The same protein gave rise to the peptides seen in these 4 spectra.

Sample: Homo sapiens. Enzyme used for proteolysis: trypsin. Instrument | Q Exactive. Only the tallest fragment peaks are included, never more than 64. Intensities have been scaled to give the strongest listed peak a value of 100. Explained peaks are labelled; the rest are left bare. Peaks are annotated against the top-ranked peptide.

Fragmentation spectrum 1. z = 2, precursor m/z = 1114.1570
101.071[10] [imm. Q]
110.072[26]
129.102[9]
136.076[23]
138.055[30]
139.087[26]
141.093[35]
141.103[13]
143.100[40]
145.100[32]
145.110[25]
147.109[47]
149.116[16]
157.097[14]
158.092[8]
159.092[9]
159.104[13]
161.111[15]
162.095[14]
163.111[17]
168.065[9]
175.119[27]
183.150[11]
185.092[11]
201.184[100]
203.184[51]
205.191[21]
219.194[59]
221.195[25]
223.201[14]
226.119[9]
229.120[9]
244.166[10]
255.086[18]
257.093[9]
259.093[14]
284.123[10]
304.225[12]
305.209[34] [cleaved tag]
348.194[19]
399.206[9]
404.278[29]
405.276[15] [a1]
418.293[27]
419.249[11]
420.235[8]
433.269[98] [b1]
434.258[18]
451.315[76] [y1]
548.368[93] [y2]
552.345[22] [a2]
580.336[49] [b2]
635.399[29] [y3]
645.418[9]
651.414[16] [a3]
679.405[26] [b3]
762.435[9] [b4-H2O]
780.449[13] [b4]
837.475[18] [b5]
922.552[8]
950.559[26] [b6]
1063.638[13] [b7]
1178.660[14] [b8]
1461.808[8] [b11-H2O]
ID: [+304.2054]-QFVTGIIDSLTISPK[+304.2054] (0.99)

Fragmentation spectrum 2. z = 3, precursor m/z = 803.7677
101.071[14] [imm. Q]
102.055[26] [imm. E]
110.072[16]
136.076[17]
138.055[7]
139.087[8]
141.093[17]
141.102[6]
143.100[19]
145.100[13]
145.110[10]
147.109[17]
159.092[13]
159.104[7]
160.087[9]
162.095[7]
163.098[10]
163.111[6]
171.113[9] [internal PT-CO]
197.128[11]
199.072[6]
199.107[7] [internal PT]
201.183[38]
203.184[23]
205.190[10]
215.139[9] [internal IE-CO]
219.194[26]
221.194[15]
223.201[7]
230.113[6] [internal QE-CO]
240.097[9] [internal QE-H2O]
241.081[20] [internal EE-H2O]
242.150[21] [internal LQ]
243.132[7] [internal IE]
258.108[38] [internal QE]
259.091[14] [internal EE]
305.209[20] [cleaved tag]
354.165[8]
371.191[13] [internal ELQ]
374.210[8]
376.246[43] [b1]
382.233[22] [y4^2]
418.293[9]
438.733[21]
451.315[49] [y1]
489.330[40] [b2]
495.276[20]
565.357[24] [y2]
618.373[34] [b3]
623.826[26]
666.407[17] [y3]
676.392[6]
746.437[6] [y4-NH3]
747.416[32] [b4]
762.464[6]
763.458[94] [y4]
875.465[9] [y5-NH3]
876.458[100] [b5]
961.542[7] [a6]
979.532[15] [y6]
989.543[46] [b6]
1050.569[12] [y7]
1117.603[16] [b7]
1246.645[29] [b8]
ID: [+304.2054]-AIEEELQEIASEPTNK[+304.2054] (0.99)

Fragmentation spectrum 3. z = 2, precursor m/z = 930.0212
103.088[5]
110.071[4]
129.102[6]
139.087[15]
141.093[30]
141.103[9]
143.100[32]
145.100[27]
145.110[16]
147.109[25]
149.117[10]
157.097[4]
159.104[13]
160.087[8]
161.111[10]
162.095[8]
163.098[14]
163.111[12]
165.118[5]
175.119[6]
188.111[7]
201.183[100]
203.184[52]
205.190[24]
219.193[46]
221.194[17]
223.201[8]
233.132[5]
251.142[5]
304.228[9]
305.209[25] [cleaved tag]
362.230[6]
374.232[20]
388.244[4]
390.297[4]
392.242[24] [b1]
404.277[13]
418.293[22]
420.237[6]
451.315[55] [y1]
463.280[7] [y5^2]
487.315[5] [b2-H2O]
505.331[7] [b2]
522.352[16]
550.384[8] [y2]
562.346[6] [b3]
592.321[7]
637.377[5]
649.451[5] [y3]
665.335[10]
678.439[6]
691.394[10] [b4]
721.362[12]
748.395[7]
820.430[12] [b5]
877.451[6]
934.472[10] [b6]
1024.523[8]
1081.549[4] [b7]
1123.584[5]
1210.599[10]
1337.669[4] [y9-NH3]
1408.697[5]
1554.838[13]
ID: [+304.2054]-SLGEENFEVVK[+304.2054] (0.99)

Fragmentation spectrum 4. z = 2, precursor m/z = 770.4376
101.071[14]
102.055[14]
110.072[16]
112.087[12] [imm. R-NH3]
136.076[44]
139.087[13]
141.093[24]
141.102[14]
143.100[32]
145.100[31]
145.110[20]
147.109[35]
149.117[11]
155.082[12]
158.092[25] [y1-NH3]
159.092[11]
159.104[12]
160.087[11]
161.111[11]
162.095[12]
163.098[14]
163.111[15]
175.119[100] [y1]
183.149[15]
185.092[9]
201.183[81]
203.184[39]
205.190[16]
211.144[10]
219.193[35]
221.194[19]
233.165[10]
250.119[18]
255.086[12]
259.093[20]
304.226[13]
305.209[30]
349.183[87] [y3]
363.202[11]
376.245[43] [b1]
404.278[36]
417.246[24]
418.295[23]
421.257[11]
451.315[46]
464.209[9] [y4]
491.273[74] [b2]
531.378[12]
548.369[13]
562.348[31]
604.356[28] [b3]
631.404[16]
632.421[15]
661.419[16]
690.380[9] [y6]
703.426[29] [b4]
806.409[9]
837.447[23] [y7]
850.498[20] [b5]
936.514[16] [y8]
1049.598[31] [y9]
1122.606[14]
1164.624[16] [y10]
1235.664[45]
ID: [+304.2054]-ADLVFIIDSSR (0.99)

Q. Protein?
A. Matrilin-2 (MATN2, O00339).

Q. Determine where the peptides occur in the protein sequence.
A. ADLVFIIDSSR (56-66), SLGEENFEVVK (665-675), QFVTGIIDSLTISPK (676-690), AIEEELQEIASEPTNK (797-812).

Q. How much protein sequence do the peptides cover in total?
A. They account for 53 of the protein's 956 residues (6%).